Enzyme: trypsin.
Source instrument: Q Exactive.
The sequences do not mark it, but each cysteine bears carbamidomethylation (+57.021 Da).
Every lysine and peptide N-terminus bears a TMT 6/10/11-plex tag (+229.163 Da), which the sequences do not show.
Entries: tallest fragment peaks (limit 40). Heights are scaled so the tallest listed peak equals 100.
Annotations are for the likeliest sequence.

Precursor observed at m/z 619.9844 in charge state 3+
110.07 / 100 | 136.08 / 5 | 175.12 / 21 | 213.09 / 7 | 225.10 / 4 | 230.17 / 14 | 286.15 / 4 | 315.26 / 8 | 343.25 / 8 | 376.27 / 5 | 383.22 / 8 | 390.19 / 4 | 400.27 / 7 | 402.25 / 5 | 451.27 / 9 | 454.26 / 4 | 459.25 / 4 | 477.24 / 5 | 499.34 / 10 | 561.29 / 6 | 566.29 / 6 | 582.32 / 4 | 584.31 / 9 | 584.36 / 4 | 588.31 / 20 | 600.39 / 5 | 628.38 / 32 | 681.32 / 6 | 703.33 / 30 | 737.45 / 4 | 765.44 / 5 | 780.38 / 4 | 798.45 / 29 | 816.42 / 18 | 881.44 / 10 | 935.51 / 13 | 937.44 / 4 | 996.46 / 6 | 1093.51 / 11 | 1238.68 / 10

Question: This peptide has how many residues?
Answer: 14 residues in total.

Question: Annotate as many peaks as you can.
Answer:
- imm. H, 110.07
- imm. Y, 136.08
- y1, 175.12
- internal PD, 213.09
- intact tag, 230.17
- b5^2, 383.22
- b2, 400.27
- y3, 451.27
- b3, 499.34
- y4, 566.29
- a4, 600.39
- b4, 628.38
- y5, 681.32
- a5, 737.45
- b5, 765.44
- y6, 780.38
- y7, 881.44
- y8, 996.46
- y9, 1093.51

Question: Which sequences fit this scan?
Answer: {"GLVEHPDTVDDLYR": "90%"}